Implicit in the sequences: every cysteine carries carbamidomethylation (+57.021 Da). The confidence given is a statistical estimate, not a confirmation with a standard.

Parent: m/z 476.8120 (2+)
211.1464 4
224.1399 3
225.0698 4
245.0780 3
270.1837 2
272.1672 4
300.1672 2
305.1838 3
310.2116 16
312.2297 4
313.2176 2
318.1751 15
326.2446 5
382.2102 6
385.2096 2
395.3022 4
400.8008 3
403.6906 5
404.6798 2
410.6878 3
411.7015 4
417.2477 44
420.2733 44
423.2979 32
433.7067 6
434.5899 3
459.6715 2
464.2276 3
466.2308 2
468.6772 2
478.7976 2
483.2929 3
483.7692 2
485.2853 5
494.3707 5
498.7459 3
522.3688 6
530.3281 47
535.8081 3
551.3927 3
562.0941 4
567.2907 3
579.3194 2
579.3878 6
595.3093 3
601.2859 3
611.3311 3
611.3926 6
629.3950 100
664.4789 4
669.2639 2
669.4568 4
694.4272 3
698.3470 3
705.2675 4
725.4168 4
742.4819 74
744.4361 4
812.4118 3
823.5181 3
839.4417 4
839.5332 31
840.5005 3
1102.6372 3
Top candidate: IPIVLVGNK (prob. 45%) or LPIVLVGNK (prob. 20%) or IPIVIVGNK (prob. 20%) or IPLVLVGNK (prob. 10%)
The I/L forms fit the peaks equally well.
Measured neutral mass: 951.609 Da
Fragment annotation, assuming the first:
211.1464,b2
270.1837,internal LVG
300.1672,y3-H2O
310.2116,internal PIV
312.2297,internal VLV
318.1751,y3
326.2446,internal IVL
395.3022,a4
417.2477,y4
420.2733,y8++
423.2979,b4
522.3688,internal PIVLV
530.3281,y5
579.3878,internal PIVLVG
629.3950,y6
742.4819,y7
839.5332,y8

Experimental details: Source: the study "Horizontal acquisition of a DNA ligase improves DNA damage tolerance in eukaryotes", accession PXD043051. The sample comes from Adineta vaga. Experimental condition: material: whole animal soluble protein extract. Digestion protease: trypsin. The instrument was timsTOF Pro.